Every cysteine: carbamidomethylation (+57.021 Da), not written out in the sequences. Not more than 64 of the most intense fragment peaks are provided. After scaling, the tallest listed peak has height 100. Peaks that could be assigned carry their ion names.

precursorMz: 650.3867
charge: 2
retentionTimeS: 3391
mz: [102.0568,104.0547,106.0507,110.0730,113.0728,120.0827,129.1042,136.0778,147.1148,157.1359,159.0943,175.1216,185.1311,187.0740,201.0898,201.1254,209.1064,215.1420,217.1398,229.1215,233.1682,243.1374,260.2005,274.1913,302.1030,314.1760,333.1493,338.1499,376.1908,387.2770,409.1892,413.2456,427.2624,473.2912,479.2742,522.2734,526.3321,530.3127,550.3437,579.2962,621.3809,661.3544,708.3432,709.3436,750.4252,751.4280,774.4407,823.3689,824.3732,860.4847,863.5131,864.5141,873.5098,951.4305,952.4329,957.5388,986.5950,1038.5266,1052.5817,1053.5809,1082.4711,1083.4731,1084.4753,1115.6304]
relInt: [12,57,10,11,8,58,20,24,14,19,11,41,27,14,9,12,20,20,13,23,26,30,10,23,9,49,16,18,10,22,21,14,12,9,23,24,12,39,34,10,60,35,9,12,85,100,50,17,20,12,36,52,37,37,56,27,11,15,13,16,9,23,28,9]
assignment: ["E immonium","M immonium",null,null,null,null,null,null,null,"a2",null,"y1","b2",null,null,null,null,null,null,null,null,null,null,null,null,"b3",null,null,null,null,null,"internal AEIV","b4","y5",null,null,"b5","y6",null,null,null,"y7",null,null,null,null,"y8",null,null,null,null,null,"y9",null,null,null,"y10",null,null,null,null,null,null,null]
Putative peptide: IAEIVLMGGALGR - 0.99
Modifications: none
Elemental formula: C57H102N16O16S
Calculated mass: 1298.7380 Da
Precursor error: +16.0 ppm
Share of listed intensity explained: 26%
Cleavages seen: 8 of 12
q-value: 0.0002
Another precursor seems to contribute: AHEALGEDAGMIEAYLVR [z=3] - b2 209.11 | y2 274.19 | b3 338.15 | y3 387.28 | b4 409.19 | b5 522.27 | y4 550.34 | b6 579.30 | y5 621.38 | b7 708.34 | y6 750.43 | b8 823.37 | y7 863.51 | b10 951.43 | b11 1082.47

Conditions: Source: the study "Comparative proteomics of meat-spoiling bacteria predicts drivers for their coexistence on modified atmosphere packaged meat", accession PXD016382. Experimental condition: material: bacterial cells; medium: meat simulation medium; time: exponential growth phase. Digestion of the proteins employed trypsin. Run on Q Exactive HF-X, fragmented with HCD.